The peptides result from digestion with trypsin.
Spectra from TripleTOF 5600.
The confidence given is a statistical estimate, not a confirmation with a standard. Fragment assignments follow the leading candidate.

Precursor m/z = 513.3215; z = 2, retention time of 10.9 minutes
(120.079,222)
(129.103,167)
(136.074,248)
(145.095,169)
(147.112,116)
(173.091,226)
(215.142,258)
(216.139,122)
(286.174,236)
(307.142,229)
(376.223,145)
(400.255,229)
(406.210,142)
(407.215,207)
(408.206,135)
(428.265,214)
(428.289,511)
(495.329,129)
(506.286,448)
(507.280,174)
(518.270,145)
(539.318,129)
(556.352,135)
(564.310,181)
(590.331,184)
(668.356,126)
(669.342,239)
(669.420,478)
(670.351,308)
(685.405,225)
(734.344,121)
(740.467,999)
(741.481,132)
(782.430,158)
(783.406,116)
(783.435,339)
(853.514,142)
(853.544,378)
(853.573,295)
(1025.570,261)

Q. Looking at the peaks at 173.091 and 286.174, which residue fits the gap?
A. Between the peaks lies a gap of 113.083, matching leucine or isoleucine (L/I), for which the residue mass is 113.084.

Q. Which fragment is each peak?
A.
129.103 y(1)-H2O
145.095 a(2)
147.112 y(1)
173.091 b(2)
286.174 b(3)
428.289 y(4)
539.318 y(5)-NH3
556.352 y(5)
669.420 y(6)
740.467 y(7)
853.544 y(8)

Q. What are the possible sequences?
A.
  TAIALQPALK	very high

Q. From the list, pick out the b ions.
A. b2 and b3.

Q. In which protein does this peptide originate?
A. Superoxide dismutase (sod-1, A0A0K0EMH0), residues 79 to 88.

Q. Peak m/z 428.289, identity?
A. m/z 428.289 is labelled y(4), which refers to the last 4 residues (PALK), charge 1+.

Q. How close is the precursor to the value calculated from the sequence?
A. The theoretical value, m/z 513.3213, yields a relative error of +0.4 ppm.